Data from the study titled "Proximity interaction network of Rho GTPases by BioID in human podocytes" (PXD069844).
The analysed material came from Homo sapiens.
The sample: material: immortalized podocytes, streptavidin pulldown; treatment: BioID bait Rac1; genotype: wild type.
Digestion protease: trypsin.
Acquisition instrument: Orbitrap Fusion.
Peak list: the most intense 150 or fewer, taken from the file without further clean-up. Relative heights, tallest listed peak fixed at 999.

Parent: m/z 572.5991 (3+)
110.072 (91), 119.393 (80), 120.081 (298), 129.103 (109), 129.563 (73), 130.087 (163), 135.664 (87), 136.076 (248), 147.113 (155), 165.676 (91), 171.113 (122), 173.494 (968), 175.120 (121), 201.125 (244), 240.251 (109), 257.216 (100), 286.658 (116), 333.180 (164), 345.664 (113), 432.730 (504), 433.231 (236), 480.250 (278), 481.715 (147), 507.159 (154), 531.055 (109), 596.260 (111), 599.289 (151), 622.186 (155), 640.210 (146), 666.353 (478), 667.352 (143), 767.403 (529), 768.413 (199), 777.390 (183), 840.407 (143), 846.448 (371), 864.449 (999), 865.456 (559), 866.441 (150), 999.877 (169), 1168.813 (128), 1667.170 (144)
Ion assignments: y1 +K at 147.113, y3 +GE at 333.180, y4 +F at 480.250, y6 +SV at 666.353, y7 +T at 767.403, y8 +P at 864.449, y8 2+ at 432.730, y1-H2O at 129.103, y1-NH3 at 130.087, y8-H2O at 846.448, a2 at 201.125, immonium F at 120.081, y8 2+ M+1 at 433.231, y6 M+1 at 667.352, y7 M+1 at 768.413, y8 M+1 at 865.456
Match: IDC(cm)FSEVPTSVFGEK
Conf.: probable
Mods: carboxymethylation on C3
Theoretical neutral mass: 1714.7760 Da
Error: -0.3 ppm
Bonds covered: 6 of 14
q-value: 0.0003